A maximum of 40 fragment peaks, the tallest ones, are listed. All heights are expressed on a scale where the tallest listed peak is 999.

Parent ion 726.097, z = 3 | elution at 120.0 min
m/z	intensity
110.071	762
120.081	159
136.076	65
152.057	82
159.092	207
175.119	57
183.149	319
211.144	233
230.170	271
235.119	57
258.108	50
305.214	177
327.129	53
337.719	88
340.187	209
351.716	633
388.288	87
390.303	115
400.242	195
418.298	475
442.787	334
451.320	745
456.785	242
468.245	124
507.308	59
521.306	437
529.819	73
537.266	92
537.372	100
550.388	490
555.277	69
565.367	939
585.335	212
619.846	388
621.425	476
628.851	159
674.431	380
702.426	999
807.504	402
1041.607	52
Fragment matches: y1 = 451.32, y2 = 550.39, y3 = 621.43, y4 = 807.50, b1 = 418.30, b2 = 565.37, b3 = 702.43, b3++ = 351.72, b4++ = 400.24, b5++ = 456.79, b6 = 1041.61, b6++ = 521.31, b7++ = 585.34, b8++ = 628.85, b8-H2O++ = 619.85, a1 = 390.30, a2 = 537.37, a3 = 674.43, int PL-CO = 183.15, int PL = 211.14, int HP = 235.12, int EQ = 258.11, int PLE = 340.19, int PLEQ = 468.25, int PLEQS = 555.28, imm. H = 110.07, imm. F = 120.08, imm. W = 159.09, whole tag = 305.21
Leading candidate: (tmtpro)-LFHPLEQSIWAVK(tmtpro)
Chance of being right: 0.99
Mods: a TMTpro tag on the N-terminus and a TMTpro tag on K13 | Molecular formula: C92[13C]14H164N20[15N]4O24 | Calculated mass: 2175.2701 Da | Share of listed intensity explained: 89% | Bonds covered: 12 of 12 | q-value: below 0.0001 | Protein match: Oxysterol-binding protein-related protein 8 (OSBPL8, Q9BZF1) | Location: 212-224 | Organism: Homo sapiens | Measured neutral mass: 2175.269 Da | Stretches of unproven order: none

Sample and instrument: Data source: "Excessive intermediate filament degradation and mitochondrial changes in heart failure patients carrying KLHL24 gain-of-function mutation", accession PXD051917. Species: Homo sapiens. Digestion protease: trypsin. Which instrument and fragmentation? Orbitrap Exploris 480 and HCD.